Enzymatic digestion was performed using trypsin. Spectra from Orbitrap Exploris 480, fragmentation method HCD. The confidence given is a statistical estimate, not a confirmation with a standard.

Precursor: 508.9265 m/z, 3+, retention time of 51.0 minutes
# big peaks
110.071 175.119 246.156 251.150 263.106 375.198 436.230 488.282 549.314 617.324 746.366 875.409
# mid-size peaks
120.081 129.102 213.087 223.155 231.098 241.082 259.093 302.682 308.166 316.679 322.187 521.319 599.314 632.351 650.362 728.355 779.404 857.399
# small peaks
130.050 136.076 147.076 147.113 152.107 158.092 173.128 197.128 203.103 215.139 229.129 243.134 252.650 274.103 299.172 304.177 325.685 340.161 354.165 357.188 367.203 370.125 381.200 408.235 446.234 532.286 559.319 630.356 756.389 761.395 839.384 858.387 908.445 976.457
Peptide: HLANLTEEELEAR, near certain, 99%
Molecular formula: C64H105N19O24; Calculated mass: 1523.7580 Da; Error: -0.2 ppm; Neutral mass: 1523.758 Da; Residues the ladder does not order: H1-L2
Assigned peaks: y1 (175.12), y2 (246.16), y3 (375.20), y4 (488.28), y5 (617.32), y6 (746.37), y7 (875.41), y8 (976.46), b2 (251.15), b3 (322.19), b4 (436.23), b5 (549.31), b6 (650.36), b6 2+ (325.69), b7 (779.40), b8 (908.45), y1-NH3 (158.09), y2-NH3 (229.13), y3-H2O (357.19), y5-H2O (599.31), y6-H2O (728.36), y7-H2O (857.40), y7-NH3 (858.39), b3-H2O (304.18), b5-NH3 (532.29), b6-H2O (632.35), b6-H2O 2+ (316.68), b7-H2O (761.40), b7-H2O 2+ (381.20), a2 (223.16), a4 (408.24), a5 (521.32), LT-H2O internal (197.13), TE-CO internal (203.10), TE-H2O internal (213.09), LT internal (215.14), TE internal (231.10), EE-H2O internal (241.08), EL internal (243.13), EE internal (259.09), LAN internal (299.17), immonium H (110.07)